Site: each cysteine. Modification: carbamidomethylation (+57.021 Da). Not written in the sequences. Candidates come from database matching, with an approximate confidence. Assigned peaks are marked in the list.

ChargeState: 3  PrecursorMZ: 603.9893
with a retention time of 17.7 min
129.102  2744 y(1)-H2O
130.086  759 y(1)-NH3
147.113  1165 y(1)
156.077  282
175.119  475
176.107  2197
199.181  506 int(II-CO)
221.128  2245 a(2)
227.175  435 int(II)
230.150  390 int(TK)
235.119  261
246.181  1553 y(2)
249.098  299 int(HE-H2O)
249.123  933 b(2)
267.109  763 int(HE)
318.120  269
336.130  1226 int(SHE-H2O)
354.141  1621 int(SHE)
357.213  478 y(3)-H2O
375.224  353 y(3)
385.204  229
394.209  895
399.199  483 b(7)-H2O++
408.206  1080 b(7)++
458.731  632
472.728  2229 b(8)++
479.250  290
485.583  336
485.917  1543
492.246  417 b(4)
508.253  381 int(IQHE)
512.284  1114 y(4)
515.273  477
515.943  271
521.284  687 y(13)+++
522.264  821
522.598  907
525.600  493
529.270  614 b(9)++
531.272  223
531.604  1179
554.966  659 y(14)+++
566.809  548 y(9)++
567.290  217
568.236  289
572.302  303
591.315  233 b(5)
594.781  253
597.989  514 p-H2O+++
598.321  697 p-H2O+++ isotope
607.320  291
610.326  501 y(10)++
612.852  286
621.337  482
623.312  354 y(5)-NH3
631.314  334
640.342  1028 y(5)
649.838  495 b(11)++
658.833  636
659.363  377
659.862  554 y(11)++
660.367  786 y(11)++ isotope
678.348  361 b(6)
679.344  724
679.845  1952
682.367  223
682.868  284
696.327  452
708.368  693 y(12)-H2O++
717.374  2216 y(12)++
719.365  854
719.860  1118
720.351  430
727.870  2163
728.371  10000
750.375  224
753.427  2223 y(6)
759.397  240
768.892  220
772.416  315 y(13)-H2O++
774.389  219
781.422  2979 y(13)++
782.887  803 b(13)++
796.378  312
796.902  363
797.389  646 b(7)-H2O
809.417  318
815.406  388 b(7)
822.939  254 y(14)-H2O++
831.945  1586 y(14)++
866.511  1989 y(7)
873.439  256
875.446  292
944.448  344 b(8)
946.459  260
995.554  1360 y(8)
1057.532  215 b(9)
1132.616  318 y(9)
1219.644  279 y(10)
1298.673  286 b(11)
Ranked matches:
#1 FTKDVSHEIIQHEVK (99%)
Mods: none
Theoretical neutral mass: 1808.9421 Da
Bond coverage: 14 of 14
Source protein: E3 ubiquitin-protein ligase RBBP6 (RBBP6, Q7Z6E9)
Observed mass: 1808.946 Da
Order not fixed by the main ion series: none

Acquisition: Material from Homo sapiens was analysed. Recorded for this sample: strain: HEK293T; material: cells; treatment: MAGED2 wild type bait; genotype: MAGED2 wild type. Cleavage enzyme: trypsin. Fragmentation method: HCD.